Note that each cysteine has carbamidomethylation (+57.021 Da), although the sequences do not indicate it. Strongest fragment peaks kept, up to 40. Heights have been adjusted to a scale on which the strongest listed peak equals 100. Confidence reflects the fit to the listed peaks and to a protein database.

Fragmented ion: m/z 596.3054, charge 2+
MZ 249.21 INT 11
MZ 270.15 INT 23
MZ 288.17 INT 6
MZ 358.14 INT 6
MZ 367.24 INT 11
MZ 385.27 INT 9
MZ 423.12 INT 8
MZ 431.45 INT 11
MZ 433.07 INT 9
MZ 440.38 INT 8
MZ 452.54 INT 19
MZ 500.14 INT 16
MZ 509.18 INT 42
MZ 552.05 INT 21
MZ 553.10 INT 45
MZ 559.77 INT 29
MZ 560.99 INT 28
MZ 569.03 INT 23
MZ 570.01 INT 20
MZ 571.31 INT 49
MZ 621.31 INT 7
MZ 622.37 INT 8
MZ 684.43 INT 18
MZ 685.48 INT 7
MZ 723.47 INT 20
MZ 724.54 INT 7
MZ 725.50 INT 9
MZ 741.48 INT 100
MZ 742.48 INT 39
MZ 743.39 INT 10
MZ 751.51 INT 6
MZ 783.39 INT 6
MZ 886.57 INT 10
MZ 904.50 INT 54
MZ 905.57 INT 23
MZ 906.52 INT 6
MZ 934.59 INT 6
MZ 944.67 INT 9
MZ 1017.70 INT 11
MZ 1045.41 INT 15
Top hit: SSLYGLGEHTK
Assignment confidence: confident
Modified residues: none
Molecular formula: C52H82N14O18
Calculated mass: 1190.5932 Da
Explained intensity: 65%
Bond coverage: 8 of 10
Observed mass: 1190.596 Da
Interpreted peaks:
b3-H2O: 270.15
b3: 288.17
y3-H2O: 367.24
y3: 385.27
y9²⁺: 509.18
y10²⁺: 553.10
y5: 571.31
b6: 621.31
y6: 684.43
y6 13C: 685.48
y7-H2O: 723.47
y7-H2O 13C: 724.54
y7: 741.48
y7 13C: 742.48
y8-H2O: 886.57
y8: 904.50
y8 13C: 905.57
y9: 1017.70
b10: 1045.41

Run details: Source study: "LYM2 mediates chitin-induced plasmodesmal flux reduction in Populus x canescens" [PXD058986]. The sample originates from Populus tremula x Populus alba. The study asks whether poplar LYM2 paralogs and PcLYM2-2 splice variants are made as proteins and bind chitin. Leaf protein extracts of soil-grown grey poplar were enriched on chitin magnetic beads, and the pull-downs were separated by SDS-PAGE, digested in-gel and analysed by LC-MS/MS; there is no control group. Proteins were cut into peptides with trypsin. Instrument for these spectra: LTQ Orbitrap Velos. Expect fragment mass errors of up to 0.5 m/z.